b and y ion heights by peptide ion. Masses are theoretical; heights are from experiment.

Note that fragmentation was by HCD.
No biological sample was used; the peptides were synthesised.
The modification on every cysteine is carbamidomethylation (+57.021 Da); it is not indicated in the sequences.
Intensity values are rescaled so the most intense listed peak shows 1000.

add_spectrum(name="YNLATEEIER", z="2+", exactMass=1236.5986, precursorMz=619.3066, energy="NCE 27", msms={175.119: (58, "y1"), 278.114: (1000, "b2"), 304.162: (37, "y2"), 388.693: (18, "y6 2+"), 391.198: (318, "b3"), 462.235: (68, "b4"), 480.753: (27, "y8 2+"), 537.775: (9, "y9 2+"), 546.288: (108, "y4"), 563.282: (15, "b5"), 675.331: (208, "y5"), 776.378: (897, "y6"), 847.416: (951, "y7"), 960.500: (676, "y8"), 1074.543: (125, "y9")})

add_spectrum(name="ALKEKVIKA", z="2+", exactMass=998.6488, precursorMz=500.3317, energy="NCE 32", msms={185.128: (349, "b2"), 218.150: (511, "y2"), 408.271: (1000, "y7 2+"), 455.808: (408, "b8 2+"), 464.813: (680, "y8 2+"), 669.429: (405, "b6"), 687.440: (625, "y6"), 782.513: (713, "b7"), 815.535: (623, "y7")})

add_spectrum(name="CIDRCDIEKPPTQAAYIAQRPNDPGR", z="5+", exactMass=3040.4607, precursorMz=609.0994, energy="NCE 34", msms={175.119: (161, "y1"), 274.122: (16, "b2"), 329.193: (1000, "y3"), 406.212: (17, "y7 2+"), 410.657: (56, "b6 2+"), 444.220: (12, "y4"), 470.241: (31, "y8 2+"), 505.760: (165, "y9 2+"), 531.721: (17, "b8 2+"), 562.302: (147, "y10 2+"), 617.987: (99, "y17 3+"), 643.834: (174, "y11 2+"), 655.316: (40, "y6"), 660.685: (21, "y18 3+"), 679.352: (112, "y12 2+"), 714.871: (75, "y13 2+"), 743.345: (54, "b12 2+"), 744.358: (22, "b19 3+"), 778.900: (36, "y14 2+"), 807.374: (43, "b13 2+"), 820.308: (79, "b6"), 842.893: (32, "b14 2+"), 877.950: (24, "y16 2+"), 926.477: (34, "y17 2+"), 933.392: (28, "b7"), 1062.434: (68, "b8"), 1190.529: (30, "b9")})

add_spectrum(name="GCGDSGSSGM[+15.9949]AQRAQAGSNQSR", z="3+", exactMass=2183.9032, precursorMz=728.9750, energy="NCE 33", msms={175.119: (122, "y1"), 218.059: (733, "b2"), 262.151: (42, "y2"), 275.081: (136, "b3"), 390.108: (147, "b4"), 477.140: (46, "b5"), 504.252: (42, "y4"), 537.774: (190, "y10 2+"), 591.284: (39, "y5"), 601.803: (152, "y11 2+"), 621.193: (31, "b7"), 637.321: (404, "y12 2+"), 648.306: (193, "y6"), 710.839: (63, "y13 2+"), 719.343: (240, "y7"), 739.350: (376, "y14 2+"), 782.866: (490, "y15 2+"), 826.382: (346, "y16 2+"), 847.402: (132, "y8"), 854.893: (821, "y17 2+"), 898.409: (898, "y18 2+"), 918.439: (174, "y9"), 955.922: (315, "y19 2+"), 984.433: (1000, "y20 2+")})

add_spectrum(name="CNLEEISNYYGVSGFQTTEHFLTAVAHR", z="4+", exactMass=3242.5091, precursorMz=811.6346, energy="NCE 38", msms={175.119: (795, "y1"), 275.081: (750, "b2"), 312.178: (158, "y2"), 383.215: (668, "y3"), 388.165: (576, "b3"), 482.283: (271, "y4"), 517.208: (407, "b4"), 526.293: (184, "y9 2+"), 553.320: (321, "y5"), 641.339: (134, "y11 2+"), 646.250: (668, "b5"), 654.368: (783, "y6"), 691.862: (172, "y12 2+"), 755.892: (191, "y13 2+"), 759.334: (356, "b6"), 767.452: (625, "y7"), 829.426: (123, "y14 2+"), 857.937: (392, "y15 2+"), 901.453: (1000, "y16 2+"), 914.521: (862, "y8"), 950.987: (159, "y17 2+"), 979.498: (760, "y18 2+"), 1051.580: (820, "y9"), 1061.029: (292, "y19 2+"), 1123.472: (269, "b9"), 1180.622: (379, "y10"), 1281.670: (427, "y11"), 1382.718: (481, "y12")})

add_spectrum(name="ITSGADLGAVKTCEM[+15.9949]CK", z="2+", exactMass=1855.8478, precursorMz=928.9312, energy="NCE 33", msms={147.113: (257, "y1"), 215.139: (334, "b2"), 307.143: (581, "y2"), 454.179: (235, "y3"), 545.257: (473, "b6"), 583.221: (275, "y4"), 656.807: (496, "y11 2+"), 714.320: (290, "y12 2+"), 743.252: (384, "y5"), 778.349: (213, "y14 2+"), 821.865: (827, "y15 2+"), 844.300: (821, "y6"), 872.389: (728, "y16 2+"), 972.395: (897, "y7"), 1071.463: (887, "y8"), 1142.500: (415, "y9"), 1199.522: (1000, "y10"), 1312.606: (453, "y11"), 1427.633: (281, "y12")})

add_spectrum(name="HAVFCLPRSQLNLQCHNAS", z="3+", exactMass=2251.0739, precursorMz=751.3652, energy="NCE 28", msms={177.087: (8, "y2"), 209.103: (1000, "b2"), 291.130: (21, "y3"), 308.172: (220, "b3"), 428.189: (123, "y4"), 455.240: (53, "b4"), 491.258: (13, "b8 2+"), 588.219: (77, "y5"), 598.803: (30, "b10 2+"), 615.271: (30, "b5"), 655.345: (74, "b11 2+"), 712.367: (124, "b12 2+"), 728.355: (45, "b6"), 762.870: (49, "y13 2+"), 768.909: (83, "b13 2+"), 819.412: (38, "y14 2+"), 825.408: (9, "b7"), 829.362: (20, "y7"), 832.938: (124, "b14 2+"), 899.428: (83, "y15 2+"), 912.953: (91, "b15 2+"), 943.405: (25, "y8"), 972.962: (130, "y16 2+"), 981.483: (14, "b16 2+"), 1022.496: (191, "y17 2+"), 1056.489: (8, "y9"), 1058.015: (119, "y18 2+"), 1524.734: (15, "y13")})

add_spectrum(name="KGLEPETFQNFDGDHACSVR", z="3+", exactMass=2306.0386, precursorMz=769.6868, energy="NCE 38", msms={175.119: (371, "y1"), 186.124: (95, "b2"), 274.187: (66, "y2"), 299.208: (103, "b3"), 361.219: (146, "y3"), 365.177: (195, "y6 2+"), 428.250: (319, "b4"), 451.201: (149, "y8 2+"), 508.714: (72, "y9 2+"), 521.250: (369, "y4"), 525.303: (21, "b5"), 582.249: (53, "y10 2+"), 592.287: (646, "y5"), 654.346: (135, "b6"), 729.346: (1000, "y6"), 755.393: (279, "b7"), 827.357: (67, "y14 2+"), 844.373: (84, "y7"), 901.394: (598, "y8"), 940.405: (22, "y16 2+"), 1016.421: (360, "y9"), 1017.437: (192, "b18 2+"), 1030.520: (99, "b9"), 1144.563: (63, "b10"), 1163.490: (189, "y10"), 1277.533: (179, "y11"), 1405.591: (30, "y12"), 1552.660: (19, "y13")})